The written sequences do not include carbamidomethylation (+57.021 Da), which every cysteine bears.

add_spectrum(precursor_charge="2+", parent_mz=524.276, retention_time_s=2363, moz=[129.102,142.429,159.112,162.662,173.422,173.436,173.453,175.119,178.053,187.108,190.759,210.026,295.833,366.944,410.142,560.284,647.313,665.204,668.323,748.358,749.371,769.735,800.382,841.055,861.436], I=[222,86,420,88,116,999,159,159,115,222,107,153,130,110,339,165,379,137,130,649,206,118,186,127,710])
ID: SVLTSQQER (prob. 99%)
Molecular formula: C42H74N14O17
Monoisotopic mass: 1046.5356 Da
Backbone bonds with an ion: 5 of 8
Residues the ladder does not order: S1-V2, Q6-E8
Ion assignments: 175.119 y(1) +R, 560.284 y(4) +QQE, 647.313 y(5) +S, 748.358 y(6) +T, 861.436 y(7) +L, 187.108 b(2) +SV, 159.112 a(2)

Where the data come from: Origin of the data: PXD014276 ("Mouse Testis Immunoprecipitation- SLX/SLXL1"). The sample was prepared from Mus musculus. Experimental condition: material: testis lysate; treatment: SLX/SLXL1 antibody immunoprecipitation. The proteins underwent trypsin digestion. Frag. method: HCD.